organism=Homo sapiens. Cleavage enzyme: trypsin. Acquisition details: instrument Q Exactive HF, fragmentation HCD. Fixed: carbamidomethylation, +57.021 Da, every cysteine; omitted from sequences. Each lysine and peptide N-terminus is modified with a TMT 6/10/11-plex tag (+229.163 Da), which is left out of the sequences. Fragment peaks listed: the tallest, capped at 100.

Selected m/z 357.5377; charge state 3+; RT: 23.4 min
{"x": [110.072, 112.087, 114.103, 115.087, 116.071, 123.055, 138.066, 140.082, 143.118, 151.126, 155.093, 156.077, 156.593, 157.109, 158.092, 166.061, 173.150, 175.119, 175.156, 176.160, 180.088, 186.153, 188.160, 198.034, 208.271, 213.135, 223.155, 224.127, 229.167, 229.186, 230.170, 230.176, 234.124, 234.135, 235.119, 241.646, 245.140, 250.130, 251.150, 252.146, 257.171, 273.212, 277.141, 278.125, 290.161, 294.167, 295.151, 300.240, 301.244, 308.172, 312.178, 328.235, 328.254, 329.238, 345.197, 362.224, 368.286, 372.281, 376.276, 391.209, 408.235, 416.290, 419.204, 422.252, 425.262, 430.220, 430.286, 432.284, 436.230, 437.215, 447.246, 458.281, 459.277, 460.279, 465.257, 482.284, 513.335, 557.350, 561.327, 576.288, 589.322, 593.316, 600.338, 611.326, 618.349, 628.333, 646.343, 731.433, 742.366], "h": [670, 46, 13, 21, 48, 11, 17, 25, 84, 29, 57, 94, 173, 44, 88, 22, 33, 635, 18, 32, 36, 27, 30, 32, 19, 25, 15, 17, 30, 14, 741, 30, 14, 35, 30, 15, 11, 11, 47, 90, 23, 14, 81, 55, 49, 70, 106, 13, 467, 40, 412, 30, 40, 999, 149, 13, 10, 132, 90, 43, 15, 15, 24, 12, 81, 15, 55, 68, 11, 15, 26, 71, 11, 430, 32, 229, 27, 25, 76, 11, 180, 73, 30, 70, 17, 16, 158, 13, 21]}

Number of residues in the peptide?
Peptide length = 7 residues.

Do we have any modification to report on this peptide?
None.

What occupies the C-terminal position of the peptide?
The residue is arginine (R).

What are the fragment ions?
y1 +R: 175.119
y2 +H: 312.178
y2(2+): 156.593
y3 +L: 425.262
y3(2+): 213.135
y4 +G: 482.284
y4(2+): 241.646
y5 +E: 611.326
y6 +M: 742.366
b1 +V: 329.238
b2 +M: 460.279
b3 +E: 589.322
b4 +G: 646.343
y1-18: 157.109
y1-17: 158.092
y2-18: 294.167
y2-17: 295.151
y3-17: 408.235
y4-17: 465.257
y5-18: 593.316
b4-18: 628.333
a1: 301.244
a2: 432.284
a3: 561.327
a4: 618.349
internal LH-28: 223.155
internal LH: 251.150
internal GLH: 308.172
internal EGLH: 437.215
immonium H: 110.072
immonium R-17: 112.087
cleaved tag: 230.170

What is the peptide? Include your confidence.
1. VMEGLHR (99%)

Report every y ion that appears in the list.
y1, y2, y3, y4, y5 and y6.

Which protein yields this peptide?
UDP-glucose:glycoprotein glucosyltransferase 1 (UGGT1, Q9NYU2), residues 420 to 426.

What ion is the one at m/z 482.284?
The ion observed at m/z 482.284 is y4. It represents the last 4 residues (GLHR), charge 1+.